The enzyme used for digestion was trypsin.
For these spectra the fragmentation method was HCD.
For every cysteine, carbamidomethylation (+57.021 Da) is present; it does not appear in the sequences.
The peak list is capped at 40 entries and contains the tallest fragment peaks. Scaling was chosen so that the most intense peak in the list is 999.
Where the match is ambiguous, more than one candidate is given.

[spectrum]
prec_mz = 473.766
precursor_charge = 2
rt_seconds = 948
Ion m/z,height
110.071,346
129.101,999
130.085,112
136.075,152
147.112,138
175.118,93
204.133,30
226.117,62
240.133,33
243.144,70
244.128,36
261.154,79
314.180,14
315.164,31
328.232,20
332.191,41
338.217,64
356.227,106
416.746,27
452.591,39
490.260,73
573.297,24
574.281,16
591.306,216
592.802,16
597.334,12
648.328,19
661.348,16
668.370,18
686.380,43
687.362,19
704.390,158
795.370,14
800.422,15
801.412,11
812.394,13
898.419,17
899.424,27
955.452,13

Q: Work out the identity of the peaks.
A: y1 147.112; y2 261.154; y3 332.191; y5 490.260; y6 591.306; y7 704.390; y8^2 416.746; b3 243.144; b4 356.227; b8 686.380; b9 800.422; y1-H2O 129.101; y1-NH3 130.085; y2-NH3 244.128; y3-H2O 314.180; y3-NH3 315.164; y6-H2O 573.297; y6-NH3 574.281; y7-NH3 687.362; b3-NH3 226.117; b4-H2O 338.217; b7-H2O 597.334; b8-H2O 668.370; a4 328.232

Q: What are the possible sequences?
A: GGKLTGTANK
Probability correct: 99%

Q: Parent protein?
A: Poly [ADP-ribose] polymerase 1 (PARP1, P09874), residues 416 to 425.